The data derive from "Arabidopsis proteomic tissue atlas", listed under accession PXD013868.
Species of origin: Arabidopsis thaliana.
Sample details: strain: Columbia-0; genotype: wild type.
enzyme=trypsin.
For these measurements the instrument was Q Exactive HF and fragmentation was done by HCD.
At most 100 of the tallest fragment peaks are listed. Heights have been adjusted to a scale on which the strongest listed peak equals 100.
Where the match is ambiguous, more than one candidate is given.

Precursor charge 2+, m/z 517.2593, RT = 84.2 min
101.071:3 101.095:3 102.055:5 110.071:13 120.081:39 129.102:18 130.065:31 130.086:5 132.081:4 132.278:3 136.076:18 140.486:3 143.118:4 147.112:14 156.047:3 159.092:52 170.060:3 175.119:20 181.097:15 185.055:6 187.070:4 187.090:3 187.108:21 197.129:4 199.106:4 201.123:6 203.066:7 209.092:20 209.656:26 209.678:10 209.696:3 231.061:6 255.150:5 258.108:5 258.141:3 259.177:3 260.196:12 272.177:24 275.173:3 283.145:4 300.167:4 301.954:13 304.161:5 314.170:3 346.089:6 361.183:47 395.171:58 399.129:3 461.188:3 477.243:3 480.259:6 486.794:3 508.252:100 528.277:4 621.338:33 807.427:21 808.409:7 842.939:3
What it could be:
#1 EPWLFGER (confidence 99%)
Modified residues: none | Formula: C49H68N12O13 | Monoisotopic mass: 1032.5029 Da | Intensity explained: 51% | Bonds covered: 5 of 7 | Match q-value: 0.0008 | Order taken from the database: E1-W3
Annotated peaks: 102.055 is a1 | 120.081 is imm(F) | 159.092 is imm(W) | 175.119 is y1 | 187.070 is internal-GE | 199.106 is a2 | 209.092 is b2-H2O | 304.161 is y2 | 361.183 is y3 | 395.171 is b3-H2O | 508.252 is y4 | 621.338 is y5